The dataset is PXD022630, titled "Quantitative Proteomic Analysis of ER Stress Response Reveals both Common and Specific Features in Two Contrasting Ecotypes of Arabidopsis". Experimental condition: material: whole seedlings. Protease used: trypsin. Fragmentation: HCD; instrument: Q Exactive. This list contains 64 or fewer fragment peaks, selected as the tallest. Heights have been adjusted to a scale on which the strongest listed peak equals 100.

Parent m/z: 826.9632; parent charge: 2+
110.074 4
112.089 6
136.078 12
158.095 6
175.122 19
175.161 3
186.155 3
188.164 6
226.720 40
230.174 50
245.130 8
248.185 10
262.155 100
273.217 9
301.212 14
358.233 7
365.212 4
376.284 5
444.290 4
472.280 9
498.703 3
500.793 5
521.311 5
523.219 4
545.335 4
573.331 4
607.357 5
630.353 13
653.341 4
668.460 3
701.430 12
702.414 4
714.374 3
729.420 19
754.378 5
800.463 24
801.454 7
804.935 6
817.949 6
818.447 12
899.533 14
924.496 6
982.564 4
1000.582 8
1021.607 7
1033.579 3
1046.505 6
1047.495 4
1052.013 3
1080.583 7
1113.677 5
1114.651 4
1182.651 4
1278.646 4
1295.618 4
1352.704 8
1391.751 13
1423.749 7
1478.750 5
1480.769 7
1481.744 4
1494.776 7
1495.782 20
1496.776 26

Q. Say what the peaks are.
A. 175.122 -> y_1 +R, 262.155 -> y_2 +S, 653.341 -> y_5 +LYD, 754.378 -> y_6 +T, 924.496 -> y_8 +AV, 1080.583 -> y_10 +GV, 1352.704 -> y_13 +GNT, 301.212 -> b_1 +[TMT6plex]-A, 358.233 -> b_2 +G, 472.280 -> b_3 +N, 573.331 -> b_4 +T, 630.353 -> b_5 +G, 729.420 -> b_6 +V, 800.463 -> b_7 +A, 899.533 -> b_8 +V, 1000.582 -> b_9 +T, 1113.677 -> b_10 +L, 1391.751 -> b_12 +YD, 158.095 -> y_1-17, 245.130 -> y_2-17, 523.219 -> y_4-17, 1278.646 -> y_12-17, 982.564 -> b_9-18, 273.217 -> a_1, 444.290 -> a_3, 545.335 -> a_4, 701.430 -> a_6, 817.949 -> precursor-18^2, 818.447 -> precursor-17^2, 112.089 -> immonium R-17, 136.078 -> immonium Y, 230.174 -> intact tag, 801.454 -> b_7 M+1

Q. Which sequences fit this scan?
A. [TMT6plex]-AGNTGVAVTLYDSR, probability 99%